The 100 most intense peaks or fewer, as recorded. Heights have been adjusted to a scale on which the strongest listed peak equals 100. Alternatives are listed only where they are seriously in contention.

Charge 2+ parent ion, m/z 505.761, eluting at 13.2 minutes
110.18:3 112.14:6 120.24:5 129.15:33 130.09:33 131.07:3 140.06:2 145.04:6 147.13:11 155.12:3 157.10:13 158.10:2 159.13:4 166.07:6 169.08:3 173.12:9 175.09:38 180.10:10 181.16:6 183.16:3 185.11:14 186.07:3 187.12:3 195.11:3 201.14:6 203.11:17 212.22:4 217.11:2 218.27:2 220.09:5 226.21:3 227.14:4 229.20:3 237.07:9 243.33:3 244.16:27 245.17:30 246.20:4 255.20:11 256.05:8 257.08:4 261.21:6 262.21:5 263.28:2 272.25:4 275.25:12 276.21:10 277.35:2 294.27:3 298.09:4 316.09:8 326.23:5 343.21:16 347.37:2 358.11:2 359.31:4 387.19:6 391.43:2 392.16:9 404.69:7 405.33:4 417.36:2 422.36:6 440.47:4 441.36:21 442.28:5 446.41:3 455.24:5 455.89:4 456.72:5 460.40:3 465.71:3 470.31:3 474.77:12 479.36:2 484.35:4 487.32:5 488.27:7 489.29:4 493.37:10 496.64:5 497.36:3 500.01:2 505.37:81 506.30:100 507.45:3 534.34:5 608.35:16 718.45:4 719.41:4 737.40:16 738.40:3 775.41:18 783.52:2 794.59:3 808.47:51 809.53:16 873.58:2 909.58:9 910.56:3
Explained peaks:
| m/z | ion |
|---|---|
| 147.13 | y1 |
| 275.25 | y2 |
| 422.36 | y3 |
| 493.37 | y4 |
| 608.35 | y5 |
| 737.40 | y6 |
| 808.47 | y7 |
| 909.58 | y8 |
| 455.24 | y8^2 |
| 203.11 | b2 |
| 129.15 | y1-18 |
| 130.09 | y1-17 |
| 405.33 | y3-17 |
| 719.41 | y6-18 |
| 185.11 | b2-18 |
| 175.09 | a2 |
| 496.64 | precursor-18^2 |
| 120.24 | imm. F |
| 738.40 | y6 13C |
| 809.53 | y7 13C |
| 910.56 | y8 13C |
Call: TTAEDAFKK
Match confidence: 99%
Modifications: none
Calculated monoisotopic mass: 1009.5080 Da
Matched intensity: 33%
Protein: Small ribosomal subunit protein bS20 (rpsT, P57251)
Residues: 45-53
Order taken from the database: none

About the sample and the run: Species: Buchnera aphidicola str. APS (Acyrthosiphon pisum). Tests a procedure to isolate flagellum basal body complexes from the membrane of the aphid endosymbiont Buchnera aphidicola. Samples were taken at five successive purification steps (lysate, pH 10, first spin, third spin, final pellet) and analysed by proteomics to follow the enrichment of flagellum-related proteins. Buchnera cells isolated from pea aphids, lysed (lysozyme, EDTA, Triton, DNase), pH 10, 5000g spins, 30,000g pellet in TET buffer; SDS-PAGE bands excised; C18 nanoLC-MS/MS on Orbitrap Fusion, HCD; SEQUEST/Proteome Discoverer. Experimental condition: strain: APS (symbiont of Acyrthosiphon pisum); material: Buchnera cells isolated from pea aphids; host: Acyrthosiphon pisum line LSR1, 4th instar. Digest: trypsin. The data come from Orbitrap Fusion. Low-resolution MS/MS; allow 0.5 m/z on fragment masses.